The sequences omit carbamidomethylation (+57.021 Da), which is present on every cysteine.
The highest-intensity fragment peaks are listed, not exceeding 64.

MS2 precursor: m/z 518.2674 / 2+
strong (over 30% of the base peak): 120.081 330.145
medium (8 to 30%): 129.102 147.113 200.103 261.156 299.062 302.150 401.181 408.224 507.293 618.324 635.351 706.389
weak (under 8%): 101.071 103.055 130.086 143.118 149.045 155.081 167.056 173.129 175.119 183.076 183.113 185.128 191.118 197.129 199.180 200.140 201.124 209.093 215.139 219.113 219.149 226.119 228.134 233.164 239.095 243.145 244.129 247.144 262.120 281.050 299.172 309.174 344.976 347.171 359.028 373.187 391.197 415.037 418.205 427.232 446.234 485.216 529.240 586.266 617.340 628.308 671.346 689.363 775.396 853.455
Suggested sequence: (-17.03)-QAFAQVFNK, probability 0.99
Modified residues: cyclisation to pyroglutamate on the N-terminus
Monoisotopic mass: 1034.5185 Da
Bonds covered: 7 of 8
Protein: eIF5-mimic protein 2 (BZW1, Q7L1Q6)
Location: 108-116
Organism: Homo sapiens
Neutral mass: 1034.520 Da
Explained peaks:
* 101.071 = imm(Q)
* 120.081 = imm(F)
* 129.102 = y1-18
* 130.086 = y1-17
* 147.113 = y1
* 155.081 = a2
* 183.076 = b2
* 191.118 = int(AF-28)
* 200.103 = int(AQ)
* 200.140 = int(QV-28)
* 219.113 = int(AF)
* 219.149 = int(VF-28)
* 228.134 = int(QV)
* 243.145 = y2-18
* 244.129 = y2-17
* 247.144 = int(VF)
* 261.156 = y2
* 262.120 = int(FN)
* 299.172 = int(AQV)
* 302.150 = a3
* 330.145 = b3
* 347.171 = int(FAQ)
* 373.187 = a4
* 391.197 = y3-17
* 401.181 = b4
* 408.224 = y3
* 418.205 = int(AFAQ)
* 427.232 = y7^2
* 507.293 = y4
* 529.240 = b5
* 618.324 = y5-17
* 628.308 = b6
* 635.351 = y5
* 689.363 = y6-17
* 706.389 = y6
* 853.455 = y7

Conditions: Sampled organism(s): Homo sapiens. The fragments were produced by HCD.